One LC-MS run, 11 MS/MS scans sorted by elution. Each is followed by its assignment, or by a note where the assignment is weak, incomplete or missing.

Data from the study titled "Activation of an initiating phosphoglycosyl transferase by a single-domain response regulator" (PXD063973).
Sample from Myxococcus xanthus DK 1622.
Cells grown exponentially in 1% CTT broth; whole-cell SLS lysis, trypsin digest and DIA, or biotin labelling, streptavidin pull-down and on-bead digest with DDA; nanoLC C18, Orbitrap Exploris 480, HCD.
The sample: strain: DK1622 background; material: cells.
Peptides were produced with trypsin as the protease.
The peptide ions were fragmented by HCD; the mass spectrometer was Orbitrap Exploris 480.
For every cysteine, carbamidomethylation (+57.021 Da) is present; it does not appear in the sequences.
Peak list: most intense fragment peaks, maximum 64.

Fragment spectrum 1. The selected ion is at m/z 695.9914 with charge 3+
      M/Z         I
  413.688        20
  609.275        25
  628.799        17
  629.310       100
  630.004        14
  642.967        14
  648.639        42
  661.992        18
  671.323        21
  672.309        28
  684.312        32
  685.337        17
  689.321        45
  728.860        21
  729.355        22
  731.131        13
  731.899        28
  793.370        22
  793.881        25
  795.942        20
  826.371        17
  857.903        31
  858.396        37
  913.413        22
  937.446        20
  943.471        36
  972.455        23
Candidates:
  AATQEELSHGHVHGPGGHAHG: 0.90
Modifications: none
Error: -0.1 ppm
Protein's organism: Myxococcus xanthus
Peak identities: 413.688: y9++, 628.799: y13++, 648.639: y19+++, 672.309: y14++, 689.321: y8, 728.860: y15++, 729.355: y15++ iso1, 793.370: y16++, 826.371: y9, 857.903: y17++, 913.413: y18-NH3++, 937.446: b19++, 972.455: y19++

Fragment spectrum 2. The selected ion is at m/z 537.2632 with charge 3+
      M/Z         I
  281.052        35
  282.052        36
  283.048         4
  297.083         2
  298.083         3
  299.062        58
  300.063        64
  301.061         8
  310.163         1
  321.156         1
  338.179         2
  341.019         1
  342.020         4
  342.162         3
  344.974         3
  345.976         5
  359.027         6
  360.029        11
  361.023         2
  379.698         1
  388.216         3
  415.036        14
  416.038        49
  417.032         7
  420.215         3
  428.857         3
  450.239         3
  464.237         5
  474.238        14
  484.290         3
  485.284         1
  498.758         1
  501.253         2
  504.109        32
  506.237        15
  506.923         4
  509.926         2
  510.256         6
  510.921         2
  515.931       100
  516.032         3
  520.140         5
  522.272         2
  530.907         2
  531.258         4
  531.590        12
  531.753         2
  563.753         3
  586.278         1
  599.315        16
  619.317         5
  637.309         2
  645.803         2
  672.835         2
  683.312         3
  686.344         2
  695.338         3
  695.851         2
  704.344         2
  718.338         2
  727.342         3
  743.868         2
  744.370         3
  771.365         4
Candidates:
  RVVEDGDRPM[+15.9949]TYR: 0.90
Modifications: oxidation on M10
Error: -0.0 ppm
Protein's organism: Myxococcus xanthus
Peak identities: 310.163: y5-CH4SO++, 321.156: y2-NH3, 338.179: y2, 342.162: y5++, 388.216: y6-CH4SO++, 420.215: y6++, 464.237: b8++, 474.238: y8-CH4SO++, 484.290: b4, 506.237: y8++, 515.931: prec-CH4SO+++, 522.272: y4-CH4SO, 531.258: prec-H2O+++, 531.590: prec-NH3+++, 531.753: y9-CH4SO++, 563.753: y9++, 586.278: b10++, 599.315: b5, 619.317: y5-CH4SO, 683.312: y5, 695.338: y12-CH4SO++, 718.338: b12++, 727.342: y12++, 771.365: b7

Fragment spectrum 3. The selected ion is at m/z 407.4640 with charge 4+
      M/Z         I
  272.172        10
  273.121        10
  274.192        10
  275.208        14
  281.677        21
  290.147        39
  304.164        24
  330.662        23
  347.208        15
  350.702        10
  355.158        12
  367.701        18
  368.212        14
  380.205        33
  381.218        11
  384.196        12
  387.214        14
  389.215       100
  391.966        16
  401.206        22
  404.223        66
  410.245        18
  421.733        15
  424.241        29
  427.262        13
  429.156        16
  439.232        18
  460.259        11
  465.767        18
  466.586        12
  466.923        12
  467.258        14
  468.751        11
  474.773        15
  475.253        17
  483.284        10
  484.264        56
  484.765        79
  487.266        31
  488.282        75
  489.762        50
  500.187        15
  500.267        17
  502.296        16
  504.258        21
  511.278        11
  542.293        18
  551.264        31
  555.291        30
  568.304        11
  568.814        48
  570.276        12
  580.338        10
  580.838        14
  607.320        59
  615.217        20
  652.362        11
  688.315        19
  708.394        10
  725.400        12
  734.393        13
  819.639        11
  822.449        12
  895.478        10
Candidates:
  GKGHPIGSLTQM[+15.9949]GTAR: 0.90
Modifications: oxidation on M12
Error: -2.4 ppm
Protein's organism: Myxococcus xanthus
Peak identities: 347.208: y3, 367.701: b8++, 380.205: b4, 404.223: y4, 424.241: b9++, 465.767: b10-H2O++, 474.773: b10++, 487.266: y5-CH4SO, 551.264: y5, 734.393: b8
Likely also present: GHSM[+15.9949]ADPATYR [z=3] - 429.156: b4, 439.232: y3, 607.320: y5, 615.217: b6

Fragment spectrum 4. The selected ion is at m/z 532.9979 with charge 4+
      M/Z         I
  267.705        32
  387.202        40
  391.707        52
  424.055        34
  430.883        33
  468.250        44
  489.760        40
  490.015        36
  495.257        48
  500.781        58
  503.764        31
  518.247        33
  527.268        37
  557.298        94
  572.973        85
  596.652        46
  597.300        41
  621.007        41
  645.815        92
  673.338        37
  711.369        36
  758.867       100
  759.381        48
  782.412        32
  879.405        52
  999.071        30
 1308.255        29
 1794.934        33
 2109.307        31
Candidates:
  AM[+15.9949]PAPEPEPPAHDDRTEPR: 0.60
Peak identities: 387.202: y6++, 430.883: y11+++, 645.815: y11++, 758.867: y13++

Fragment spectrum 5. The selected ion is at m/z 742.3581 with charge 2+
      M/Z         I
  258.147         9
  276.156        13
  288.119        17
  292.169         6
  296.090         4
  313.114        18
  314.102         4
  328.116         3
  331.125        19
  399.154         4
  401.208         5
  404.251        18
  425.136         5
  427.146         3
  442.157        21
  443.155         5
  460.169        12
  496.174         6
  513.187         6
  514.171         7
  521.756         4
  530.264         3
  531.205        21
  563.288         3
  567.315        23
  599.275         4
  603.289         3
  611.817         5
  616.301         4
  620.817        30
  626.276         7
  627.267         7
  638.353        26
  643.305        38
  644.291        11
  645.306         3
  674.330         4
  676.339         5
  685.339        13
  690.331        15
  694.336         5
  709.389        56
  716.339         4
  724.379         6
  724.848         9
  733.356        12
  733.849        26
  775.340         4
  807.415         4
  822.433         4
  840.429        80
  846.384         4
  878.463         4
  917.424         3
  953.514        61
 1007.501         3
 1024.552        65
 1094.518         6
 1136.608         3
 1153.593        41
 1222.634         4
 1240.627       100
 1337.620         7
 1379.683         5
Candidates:
  NESEALMAAYKEK: 0.99
Modifications: none
Error: -0.5 ppm
Protein's organism: Myxococcus xanthus
Peak identities: 258.147: y2-H2O, 276.156: y2, 288.119: SEA internal, 292.169: YK internal, 313.114: b3-H2O, 314.102: b3-NH3, 331.125: b3, 404.251: y3, 442.157: b4-H2O, 460.169: b4, 531.205: b5, 567.315: y4, 611.817: y11-H2O++, 620.817: y11++, 626.276: b6-H2O, 627.267: b6-NH3, 638.353: y5, 644.291: b6, 676.339: y12-H2O++, 685.339: y12++, 709.389: y6, 733.356: prec-H2O++, 733.849: prec-NH3++, 840.429: y7, 953.514: y8, 1024.552: y9, 1153.593: y10, 1240.627: y11

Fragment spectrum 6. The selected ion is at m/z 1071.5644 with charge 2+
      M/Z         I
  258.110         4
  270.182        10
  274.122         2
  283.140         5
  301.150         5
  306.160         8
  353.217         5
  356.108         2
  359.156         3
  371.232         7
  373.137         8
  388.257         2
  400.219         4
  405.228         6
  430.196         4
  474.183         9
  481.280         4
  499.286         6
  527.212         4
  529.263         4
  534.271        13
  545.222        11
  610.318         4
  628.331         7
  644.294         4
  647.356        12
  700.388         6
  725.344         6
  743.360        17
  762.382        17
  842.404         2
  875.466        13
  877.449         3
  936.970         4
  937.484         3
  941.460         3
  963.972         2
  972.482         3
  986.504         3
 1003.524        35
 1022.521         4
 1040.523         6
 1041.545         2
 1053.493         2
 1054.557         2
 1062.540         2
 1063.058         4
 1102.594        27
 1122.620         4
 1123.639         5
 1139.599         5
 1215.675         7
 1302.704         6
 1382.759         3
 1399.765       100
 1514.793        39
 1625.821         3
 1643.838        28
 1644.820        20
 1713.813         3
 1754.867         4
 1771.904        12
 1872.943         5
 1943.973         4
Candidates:
  VVATQEDPSLVQLDIEVMR: 0.99
Modifications: none
Error: +4.9 ppm
Protein's organism: Myxococcus xanthus
Peak identities: 258.110: QE internal, 270.182: b3, 283.140: ATQ-H2O internal, 301.150: ATQ internal, 306.160: y2, 353.217: b4-H2O, 359.156: TQE internal, 371.232: b4, 373.137: QED internal, 400.219: VATQ internal, 405.228: y3, 430.196: ATQE internal, 474.183: TQED internal, 481.280: b5-H2O, 499.286: b5, 534.271: y4, 610.318: b6-H2O, 628.331: b6, 647.356: y5, 700.388: y12++, 725.344: b7-H2O, 743.360: b7, 762.382: y6, 875.466: y7, 877.449: y15-H2O++, 936.970: y16++, 963.972: y17-NH3++, 972.482: y17++, 986.504: y8-NH3, 1003.524: y8, 1022.521: b10-H2O, 1040.523: b10, 1063.058: prec-NH3++, 1102.594: y9, 1139.599: b11, 1215.675: y10, 1302.704: y11, 1399.765: y12, 1514.793: y13, 1625.821: y14-H2O, 1643.838: y14, 1754.867: y15-NH3, 1771.904: y15, 1872.943: y16, 1943.973: y17

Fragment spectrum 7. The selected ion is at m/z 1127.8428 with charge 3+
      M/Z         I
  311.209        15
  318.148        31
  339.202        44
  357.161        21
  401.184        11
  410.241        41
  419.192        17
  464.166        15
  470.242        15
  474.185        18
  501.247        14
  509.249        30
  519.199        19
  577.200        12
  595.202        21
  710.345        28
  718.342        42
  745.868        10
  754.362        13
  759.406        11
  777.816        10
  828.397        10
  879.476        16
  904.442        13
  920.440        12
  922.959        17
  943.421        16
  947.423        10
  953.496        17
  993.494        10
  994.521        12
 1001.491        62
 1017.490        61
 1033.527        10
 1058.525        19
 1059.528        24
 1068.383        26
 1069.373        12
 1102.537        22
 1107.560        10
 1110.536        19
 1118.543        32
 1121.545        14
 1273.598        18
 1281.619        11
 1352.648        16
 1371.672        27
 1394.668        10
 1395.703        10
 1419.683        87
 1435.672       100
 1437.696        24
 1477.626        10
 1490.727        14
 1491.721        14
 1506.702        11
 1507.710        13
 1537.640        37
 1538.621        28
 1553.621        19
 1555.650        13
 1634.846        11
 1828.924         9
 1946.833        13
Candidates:
  MMSGGMPGMGMPMQLPQIAPGYTPPM[+15.9949]GQAAMAK: 0.40
  MMSGGMPGMGMPMQLPQIAPGYTPPMGQAAM[+15.9949]AK: 0.30
  MMSGGMPGMGMPM[+15.9949]QLPQIAPGYTPPMGQAAMAK: 0.15
The peaks do not settle the modification site.
Protein's organism: Myxococcus xanthus
Peak identities (best match): 318.148: PGY internal, 339.202: QLP internal, 357.161: PMQ internal, 410.241: PQIA internal, 419.192: PGYT internal, 464.166: b5, 470.242: PMQL internal, 474.185: PGMGM internal, 509.249: y10++, 577.200: b6-H2O, 595.202: b6, 718.342: y14++, 920.440: y9, 922.959: y18++, 953.496: y10-CH4SO, 1017.490: y10, 1068.383: b11, 1118.543: y11, 1281.619: y12, 1371.672: y14-CH4SO, 1435.672: y14, 1506.702: y15, 1507.710: y30-H2O++, 1537.640: b15, 1946.833: b19

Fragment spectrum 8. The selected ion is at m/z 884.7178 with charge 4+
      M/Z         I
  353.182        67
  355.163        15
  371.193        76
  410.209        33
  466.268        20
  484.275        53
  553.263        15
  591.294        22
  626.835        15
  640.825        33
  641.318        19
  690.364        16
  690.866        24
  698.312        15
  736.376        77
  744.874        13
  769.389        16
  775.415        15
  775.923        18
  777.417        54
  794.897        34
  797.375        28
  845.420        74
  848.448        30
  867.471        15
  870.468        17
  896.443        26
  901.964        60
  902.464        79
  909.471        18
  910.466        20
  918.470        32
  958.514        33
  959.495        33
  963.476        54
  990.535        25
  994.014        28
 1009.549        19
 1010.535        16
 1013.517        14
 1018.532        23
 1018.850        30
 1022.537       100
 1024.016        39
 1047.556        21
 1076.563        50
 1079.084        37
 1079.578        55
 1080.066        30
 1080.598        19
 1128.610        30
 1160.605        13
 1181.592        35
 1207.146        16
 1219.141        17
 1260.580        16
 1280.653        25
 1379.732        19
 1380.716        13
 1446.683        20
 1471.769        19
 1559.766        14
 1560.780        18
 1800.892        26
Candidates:
  ELQLPEQASQGVVLGALLTTRPQVM[+15.9949]ECLVDPK: 0.90
Modifications: oxidation on M25
Error: -0.1 ppm
Protein's organism: Myxococcus xanthus
Peak identities: 353.182: b3-H2O, 355.163: PEQ internal, 371.193: b3, 466.268: b4-H2O, 484.275: b4, 794.897: y13++, 845.420: y14++, 901.964: y15++, 902.464: y15++ iso1, 909.471: b8, 958.514: y16++, 990.535: y18-CH4SO++, 994.014: y17++, 1022.537: y18++, 1079.084: y19++, 1079.578: y19++ iso1, 1128.610: y20++, 1181.592: b11, 1280.653: b12, 1379.732: b13

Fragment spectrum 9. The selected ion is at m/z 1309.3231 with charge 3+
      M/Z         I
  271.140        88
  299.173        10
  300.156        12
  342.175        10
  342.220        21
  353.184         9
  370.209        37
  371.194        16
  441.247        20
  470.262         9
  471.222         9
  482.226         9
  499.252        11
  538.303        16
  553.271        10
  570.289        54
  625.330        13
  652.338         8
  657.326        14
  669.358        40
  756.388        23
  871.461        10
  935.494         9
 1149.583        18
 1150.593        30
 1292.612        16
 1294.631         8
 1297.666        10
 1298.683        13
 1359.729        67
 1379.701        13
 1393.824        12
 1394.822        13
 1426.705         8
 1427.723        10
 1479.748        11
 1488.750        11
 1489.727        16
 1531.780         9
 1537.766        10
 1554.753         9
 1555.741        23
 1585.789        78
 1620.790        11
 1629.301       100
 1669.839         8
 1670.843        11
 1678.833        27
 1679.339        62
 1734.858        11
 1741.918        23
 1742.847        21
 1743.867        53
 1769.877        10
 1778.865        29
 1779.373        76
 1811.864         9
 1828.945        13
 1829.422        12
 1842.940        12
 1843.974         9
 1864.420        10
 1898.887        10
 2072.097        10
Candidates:
  AQAVAEVSPDSISYVEAHGTATPLGDPVEVQALTEAFR: 0.90
Modifications: none
Error: +2.4 ppm
Protein's organism: Myxococcus xanthus
Peak identities: 271.140: b3, 299.173: QAV internal, 300.156: VAE internal, 353.184: b4-NH3, 370.209: b4, 371.194: AVAE internal, 441.247: b5, 570.289: b6, 652.338: b7-NH3, 669.358: b7, 756.388: b8, 871.461: y16++, 935.494: y8, 1359.729: y12, 1379.701: y26++, 1427.723: y27-NH3++, 1479.748: y28++, 1531.780: y14, 1585.789: y30++, 1620.790: y31-NH3++, 1629.301: y31++, 1669.839: y32-H2O++, 1678.833: y32++, 1679.339: y32++ iso1, 1734.858: y33-NH3++, 1741.918: y16, 1769.877: y34-H2O++, 1778.865: y34++, 1779.373: y34++ iso1

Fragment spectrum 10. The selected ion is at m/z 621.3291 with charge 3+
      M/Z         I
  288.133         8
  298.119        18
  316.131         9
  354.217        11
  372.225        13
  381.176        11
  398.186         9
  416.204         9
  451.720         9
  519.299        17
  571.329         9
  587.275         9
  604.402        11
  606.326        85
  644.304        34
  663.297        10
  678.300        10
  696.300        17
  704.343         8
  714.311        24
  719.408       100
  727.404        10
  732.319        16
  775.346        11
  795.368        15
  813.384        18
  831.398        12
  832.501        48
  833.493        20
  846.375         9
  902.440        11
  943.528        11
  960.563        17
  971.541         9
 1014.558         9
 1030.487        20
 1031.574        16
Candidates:
  EWVDTTVAQILSFQPK: 0.99
Modifications: none
Error: +1.8 ppm
Protein's organism: Myxococcus xanthus
Peak identities: 288.133: a2, 298.119: b2-H2O, 316.131: b2, 354.217: y3-H2O, 372.225: y3, 519.299: y4, 606.326: y5, 714.311: b6-H2O, 719.408: y6, 732.319: b6, 813.384: b7-H2O, 831.398: b7, 832.501: y7, 902.440: b8, 943.528: y8-NH3, 960.563: y8, 1014.558: y9-NH3, 1030.487: b9, 1031.574: y9

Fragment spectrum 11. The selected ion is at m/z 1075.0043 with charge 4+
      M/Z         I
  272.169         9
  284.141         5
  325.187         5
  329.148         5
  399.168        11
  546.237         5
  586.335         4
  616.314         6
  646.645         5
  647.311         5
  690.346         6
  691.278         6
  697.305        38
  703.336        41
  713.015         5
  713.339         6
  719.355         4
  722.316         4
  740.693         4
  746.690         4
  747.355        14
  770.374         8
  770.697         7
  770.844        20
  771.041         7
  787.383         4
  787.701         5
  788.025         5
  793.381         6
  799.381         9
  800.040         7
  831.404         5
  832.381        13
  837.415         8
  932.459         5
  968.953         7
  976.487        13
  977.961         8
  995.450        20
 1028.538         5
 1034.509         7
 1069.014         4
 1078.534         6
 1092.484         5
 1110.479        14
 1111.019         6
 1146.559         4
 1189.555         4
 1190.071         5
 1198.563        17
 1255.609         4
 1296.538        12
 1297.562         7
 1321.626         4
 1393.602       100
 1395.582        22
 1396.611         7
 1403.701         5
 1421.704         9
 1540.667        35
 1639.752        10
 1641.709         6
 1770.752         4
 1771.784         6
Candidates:
  VATACLMTKPGGFSPDYSALSTASLMVFPWDYEPSTGDAR: 0.90
Modifications: only the fixed ones
Error: +0.6 ppm
Protein's organism: Myxococcus xanthus
Peak identities: 284.141: PW internal, 325.187: b4-H2O, 399.168: PWD internal, 546.237: FPWD internal, 616.314: b6, 691.278: PWDYE internal, 697.305: y12++, 703.336: y7, 719.355: a7, 747.355: b7, 770.844: y13++, 832.381: y8, 968.953: b19-H2O++, 976.487: b9, 977.961: b19++, 995.450: y9, 1034.509: b20++, 1069.014: b21-H2O++, 1110.479: y10, 1198.563: b24-H2O++, 1255.609: b25-NH3++, 1296.538: y11, 1393.602: y12, 1403.701: b14-H2O, 1421.704: b14, 1540.667: y13, 1639.752: y14, 1770.752: y15
Likely also present: VCGYIEPLPSDAVQQYEFVDDIVGGSIPR [z=3] - 586.335: y6, 722.316: b6, 932.459: b8, 1028.538: y10